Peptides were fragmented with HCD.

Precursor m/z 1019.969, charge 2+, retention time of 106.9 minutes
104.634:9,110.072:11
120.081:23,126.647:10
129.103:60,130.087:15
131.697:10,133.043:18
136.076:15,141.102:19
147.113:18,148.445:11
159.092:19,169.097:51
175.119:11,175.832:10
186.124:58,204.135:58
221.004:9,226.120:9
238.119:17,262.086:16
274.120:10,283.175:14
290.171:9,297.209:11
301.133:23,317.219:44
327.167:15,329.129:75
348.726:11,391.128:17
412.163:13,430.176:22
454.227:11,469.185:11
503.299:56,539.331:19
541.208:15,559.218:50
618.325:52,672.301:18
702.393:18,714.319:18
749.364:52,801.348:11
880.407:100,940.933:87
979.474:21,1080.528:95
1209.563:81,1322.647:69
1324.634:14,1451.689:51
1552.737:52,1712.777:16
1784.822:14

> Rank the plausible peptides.
ASPAC(+57.02)TELETVMMDWLGK
Assignment confidence: 99%
Runners-up: none

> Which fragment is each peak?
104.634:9 n/a,110.072:11 n/a
120.081:23 n/a,126.647:10 n/a
129.103:60 y1-18,130.087:15 y1-17
131.697:10 n/a,133.043:18 Imm-C(cam)
136.076:15 n/a,141.102:19 internal PA-28
147.113:18 y1,148.445:11 n/a
159.092:19 Imm-W,169.097:51 internal PA
175.119:11 n/a,175.832:10 n/a
186.124:58 y2-18,204.135:58 y2
221.004:9 n/a,226.120:9 n/a
238.119:17 b3-18,262.086:16 internal C(+57.02)T
274.120:10 n/a,283.175:14 n/a
290.171:9 n/a,297.209:11 n/a
301.133:23 n/a,317.219:44 y3
327.167:15 b4,329.129:75 internal PAC(+57.02)
348.726:11 n/a,391.128:17 internal C(+57.02)TE
412.163:13 n/a,430.176:22 internal PAC(+57.02)T
454.227:11 n/a,469.185:11 b5-18
503.299:56 y4,539.331:19 n/a
541.208:15 n/a,559.218:50 internal PAC(+57.02)TE
618.325:52 y5,672.301:18 internal PAC(+57.02)TEL
702.393:18 n/a,714.319:18 n/a
749.364:52 y6,801.348:11 n/a
880.407:100 y7,940.933:87 y16^2
979.474:21 y8,1080.528:95 y9
1209.563:81 y10,1322.647:69 y11
1324.634:14 n/a,1451.689:51 y12
1552.737:52 y13,1712.777:16 y14
1784.822:14 n/a

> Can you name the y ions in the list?
y1, y2, y3, y4, y5, y6, y7, y8, y9, y10, y11, y12, y13, y14 and y16.

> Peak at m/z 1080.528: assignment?
m/z 1080.528 is identified as y9, representing the last 9 residues (TVMMDWLGK), charge 1+.

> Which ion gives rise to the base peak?
You are looking at y7 at m/z 880.407, which corresponds to the last 7 residues (MMDWLGK), charge 1+.